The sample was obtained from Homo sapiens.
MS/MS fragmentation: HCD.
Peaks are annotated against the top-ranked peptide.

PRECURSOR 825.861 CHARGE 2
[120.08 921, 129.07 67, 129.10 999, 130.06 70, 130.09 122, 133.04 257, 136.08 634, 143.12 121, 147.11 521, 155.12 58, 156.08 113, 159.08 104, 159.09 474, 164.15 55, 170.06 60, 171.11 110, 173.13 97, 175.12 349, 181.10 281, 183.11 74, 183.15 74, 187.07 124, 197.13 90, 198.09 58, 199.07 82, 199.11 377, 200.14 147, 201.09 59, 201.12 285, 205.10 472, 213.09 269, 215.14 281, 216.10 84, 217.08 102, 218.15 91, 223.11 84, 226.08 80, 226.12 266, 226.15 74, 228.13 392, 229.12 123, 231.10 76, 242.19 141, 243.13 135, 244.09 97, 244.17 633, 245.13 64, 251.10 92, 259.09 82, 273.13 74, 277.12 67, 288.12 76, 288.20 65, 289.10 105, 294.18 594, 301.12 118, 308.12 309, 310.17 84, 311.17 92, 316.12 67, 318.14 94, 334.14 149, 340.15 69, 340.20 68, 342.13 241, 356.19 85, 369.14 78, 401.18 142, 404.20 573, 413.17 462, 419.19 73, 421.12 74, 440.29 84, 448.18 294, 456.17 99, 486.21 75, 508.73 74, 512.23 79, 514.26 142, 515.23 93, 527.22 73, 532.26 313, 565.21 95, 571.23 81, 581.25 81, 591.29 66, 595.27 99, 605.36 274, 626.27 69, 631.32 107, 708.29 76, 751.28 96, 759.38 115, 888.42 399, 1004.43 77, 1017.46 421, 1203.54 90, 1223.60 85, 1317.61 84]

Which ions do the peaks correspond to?
147.11 y1+ | 244.17 y2+ | 404.20 y3+ | 532.26 y4+ | 631.32 y5+ | 759.38 y6+ | 888.42 y7+ | 1017.46 y8+ | 1203.54 y9+ | 205.10 b2+ | 334.14 b3+ | 448.18 b4+ | 129.10 y1-H2O+ | 130.09 y1-NH3+ | 226.15 y2-H2O+ | 515.23 y4-NH3+ | 356.19 internal QVQ | 120.08 imm(F) | 133.04 imm(C(cam)) | 159.09 imm(W)

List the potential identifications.
1) FGENWEEQVQC[+57.0215]PK	99%

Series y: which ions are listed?
y1, y2, y3, y4, y5, y6, y7, y8 and y9.

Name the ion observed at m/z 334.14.
The peak at m/z 334.14 is b3+: the first 3 residues (FGE), charge 1+.

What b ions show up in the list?
b2, b3 and b4.